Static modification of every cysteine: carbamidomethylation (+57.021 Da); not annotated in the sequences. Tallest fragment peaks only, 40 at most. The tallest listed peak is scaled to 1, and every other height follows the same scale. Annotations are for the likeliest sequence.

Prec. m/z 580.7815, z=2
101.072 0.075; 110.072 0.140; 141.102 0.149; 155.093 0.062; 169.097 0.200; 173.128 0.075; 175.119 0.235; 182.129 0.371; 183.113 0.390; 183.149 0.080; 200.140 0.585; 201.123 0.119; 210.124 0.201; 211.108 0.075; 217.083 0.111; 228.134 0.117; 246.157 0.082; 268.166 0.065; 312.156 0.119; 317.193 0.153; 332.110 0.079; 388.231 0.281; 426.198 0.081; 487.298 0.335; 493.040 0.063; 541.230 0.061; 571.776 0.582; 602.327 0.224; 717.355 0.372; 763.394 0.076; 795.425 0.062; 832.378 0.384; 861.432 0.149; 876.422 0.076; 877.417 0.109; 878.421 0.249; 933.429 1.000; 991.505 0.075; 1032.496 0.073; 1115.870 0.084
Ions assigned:
| m/z | ion |
|---|---|
| 175.119 | y1 +R |
| 246.157 | y2 +A |
| 317.193 | y3 +A |
| 388.231 | y4 +A |
| 487.298 | y5 +V |
| 602.327 | y6 +D |
| 717.355 | y7 +D |
| 832.378 | y8 +D |
| 933.429 | y9 +T |
| 1032.496 | y10 +V |
| 228.134 | b2 +QV |
| 210.124 | b2-H2O |
| 211.108 | b2-NH3 |
| 312.156 | b3-NH3 |
| 426.198 | b4-H2O |
| 541.230 | b5-H2O |
| 101.072 | a1 |
| 200.140 | a2 |
| 571.776 | p-H2O²⁺ |
| 173.128 | VT-CO internal |
| 183.113 | VT-H2O internal |
| 201.123 | VT internal |
| 217.083 | TD internal |
| 332.110 | TDD internal |
Matches:
* QVTDDDVAAAR, 99%
Modified residues: none
Formula: C46H77N15O20
Mass error: +1.3 ppm
Bond coverage: 10 of 10
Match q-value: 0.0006
From protein: Alkyl hydroperoxide reductase Rv2159c (Rv2159c, O06218)
Residues: 291-301
Observed mass: 1159.548 Da
Termini: one end was not made by the enzyme

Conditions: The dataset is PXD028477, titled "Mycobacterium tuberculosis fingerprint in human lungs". Organisms in this study: Homo sapiens and Mycobacterium tuberculosis H37Rv. Sample details: material: exhaled breath condensate; extract: total protein, trypsin digest. The peptides come from proteins digested with trypsin. What were the spectra measured on? Q Exactive HF-X.